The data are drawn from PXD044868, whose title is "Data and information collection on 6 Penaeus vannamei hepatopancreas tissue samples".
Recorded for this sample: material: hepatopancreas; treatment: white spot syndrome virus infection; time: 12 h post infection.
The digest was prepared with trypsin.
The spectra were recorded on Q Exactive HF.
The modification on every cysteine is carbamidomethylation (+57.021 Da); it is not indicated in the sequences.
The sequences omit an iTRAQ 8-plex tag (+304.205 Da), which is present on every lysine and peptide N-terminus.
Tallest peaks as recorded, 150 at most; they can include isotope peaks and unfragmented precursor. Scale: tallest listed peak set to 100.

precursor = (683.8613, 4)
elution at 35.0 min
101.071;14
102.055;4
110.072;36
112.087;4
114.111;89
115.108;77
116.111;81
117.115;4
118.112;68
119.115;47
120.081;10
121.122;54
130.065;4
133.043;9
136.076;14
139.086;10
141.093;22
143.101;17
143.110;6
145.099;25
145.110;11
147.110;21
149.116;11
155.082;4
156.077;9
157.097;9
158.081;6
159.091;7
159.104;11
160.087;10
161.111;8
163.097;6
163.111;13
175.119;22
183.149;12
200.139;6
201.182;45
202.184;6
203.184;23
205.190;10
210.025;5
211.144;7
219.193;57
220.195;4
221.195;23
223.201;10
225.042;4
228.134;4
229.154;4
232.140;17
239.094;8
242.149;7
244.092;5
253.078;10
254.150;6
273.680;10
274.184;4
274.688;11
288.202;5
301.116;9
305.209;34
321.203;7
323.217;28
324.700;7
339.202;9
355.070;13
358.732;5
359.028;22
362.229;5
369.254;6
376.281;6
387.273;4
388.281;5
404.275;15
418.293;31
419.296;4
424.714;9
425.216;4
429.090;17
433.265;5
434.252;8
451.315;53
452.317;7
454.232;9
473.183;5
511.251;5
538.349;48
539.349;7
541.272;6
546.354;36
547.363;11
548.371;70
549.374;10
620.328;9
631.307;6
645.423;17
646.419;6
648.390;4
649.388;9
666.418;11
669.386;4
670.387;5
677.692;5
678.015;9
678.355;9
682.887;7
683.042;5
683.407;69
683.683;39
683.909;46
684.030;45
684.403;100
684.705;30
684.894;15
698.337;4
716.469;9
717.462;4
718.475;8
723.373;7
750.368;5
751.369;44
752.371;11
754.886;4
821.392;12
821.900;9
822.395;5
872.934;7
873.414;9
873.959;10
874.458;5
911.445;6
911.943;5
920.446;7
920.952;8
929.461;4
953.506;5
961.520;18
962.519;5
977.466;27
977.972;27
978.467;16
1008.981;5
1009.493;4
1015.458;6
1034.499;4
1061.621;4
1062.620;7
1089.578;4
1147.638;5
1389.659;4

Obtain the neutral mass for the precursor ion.
The calculation (m/z − 1.00728) × 4 returns 2731.416 Da.

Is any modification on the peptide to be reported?
No modifications to list.

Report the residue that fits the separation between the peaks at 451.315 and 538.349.
Measured gap 87.034 versus residue mass 87.032: a match to serine (S).

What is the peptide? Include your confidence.
LQVACDESYRDPTNLQSK
Confidence: secure, 99%

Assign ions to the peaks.
imm. Q at 101.071; imm. E at 102.055; imm. R-NH3 at 112.087; tag reporter at 114.111; tag reporter at 115.108; tag reporter at 116.111; tag reporter at 117.115; tag reporter at 118.112; tag reporter at 119.115; tag reporter at 121.122; imm. C(cam) at 133.043; imm. Y at 136.076; y3-H2O++ at 324.700; b1 at 418.293; b1 isotope at 419.296; y1 at 451.315; y1 isotope at 452.317; y2 at 538.349; y2 isotope at 539.349; b2 at 546.354; b3 at 645.423; y3-H2O at 648.390; y3-NH3 at 649.388; b11++ at 821.392; b11++ isotope at 821.900; b11++ 2nd isotope at 822.395; b13-H2O++ at 911.445; b13-H2O++ isotope at 911.943; b13++ at 920.446; b13++ isotope at 920.952; b14++ at 977.466; b14++ isotope at 977.972; b14++ 2nd isotope at 978.467; y14++ at 1008.981

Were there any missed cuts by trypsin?
1, on the C-terminal side of R10.

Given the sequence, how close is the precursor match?
Calculation gives m/z 683.8588, hence an error of +3.7 ppm.

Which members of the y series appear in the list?
y1, y2 and y14.